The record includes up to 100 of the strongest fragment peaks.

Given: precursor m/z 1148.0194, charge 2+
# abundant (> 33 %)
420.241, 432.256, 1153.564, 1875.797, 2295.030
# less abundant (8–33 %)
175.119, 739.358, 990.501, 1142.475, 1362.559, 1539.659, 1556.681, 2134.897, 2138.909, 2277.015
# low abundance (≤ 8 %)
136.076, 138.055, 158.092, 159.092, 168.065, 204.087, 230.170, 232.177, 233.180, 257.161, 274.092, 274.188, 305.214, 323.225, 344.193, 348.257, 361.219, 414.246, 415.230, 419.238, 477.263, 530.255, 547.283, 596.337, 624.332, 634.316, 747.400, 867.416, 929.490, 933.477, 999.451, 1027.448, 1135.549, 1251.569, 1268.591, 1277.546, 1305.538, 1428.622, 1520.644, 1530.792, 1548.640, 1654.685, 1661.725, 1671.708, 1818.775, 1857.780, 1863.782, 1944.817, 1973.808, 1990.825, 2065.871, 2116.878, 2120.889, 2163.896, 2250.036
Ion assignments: 175.119 is y1 +R; 274.188 is y2 +V; 361.219 is y3 +S; 432.256 is y4 +A; 547.283 is y5 +D; 634.316 is y6 +S; 747.400 is y7 +L; 933.477 is y8 +W; 990.501 is y9 +G; 1153.564 is y10 +Y; 1268.591 is y11 +D; 1428.622 is y12 +C[Carbamidomethyl]; 1556.681 is y13 +Q; 1671.708 is y14 +D; 1818.775 is y15 +F; 1875.797 is y16 +G; 420.241 is b1 +[TMTpro]-N[Deamidated]; 477.263 is b2 +G; 624.332 is b3 +F; 739.358 is b4 +D; 867.416 is b5 +Q; 1027.448 is b6 +C[Carbamidomethyl]; 1142.475 is b7 +D; 1305.538 is b8 +Y; 1362.559 is b9 +G; 1548.640 is b10 +W; 1661.725 is b11 +L; 1863.782 is b13 +SD; 158.092 is y1-NH3; 257.161 is y2-NH3; 344.193 is y3-NH3; 414.246 is y4-H2O; 415.230 is y4-NH3; 530.255 is y5-NH3; 1135.549 is y10-H2O; 1251.569 is y11-NH3; 1539.659 is y13-NH3; 1654.685 is y14-NH3; 1857.780 is y16-H2O; 596.337 is a3; 999.451 is a6; 1277.546 is a8; 1520.644 is a10; 2295.030 is parent; 136.076 is imm Y; 159.092 is imm W; 305.214 is cleaved tag
Top candidate: [TMTpro]-N[Deamidated]GFDQC[Carbamidomethyl]DYGWLSDASVR - 0.99
Elemental formula: C93[13C]7H144N24[15N]2O34S
Mass error: +0.3 ppm
Explained intensity: 84%
Bond coverage: 16 of 16
From protein: Versican core protein (Fragments) (Vcan, Q9ERB4)
Position in protein: 289-305
Organism: Rattus norvegicus
Measured neutral mass: 2294.024 Da
Order not fixed by the main ion series: none

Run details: Derived from Rattus norvegicus. Sample conditions: material: hippocampus; time: young adult (8 weeks old at start); tmt mix: ethanol gavage and water gavage rats; fraction: 15. The sample was digested using trypsin. The spectra were recorded on Q Exactive HF.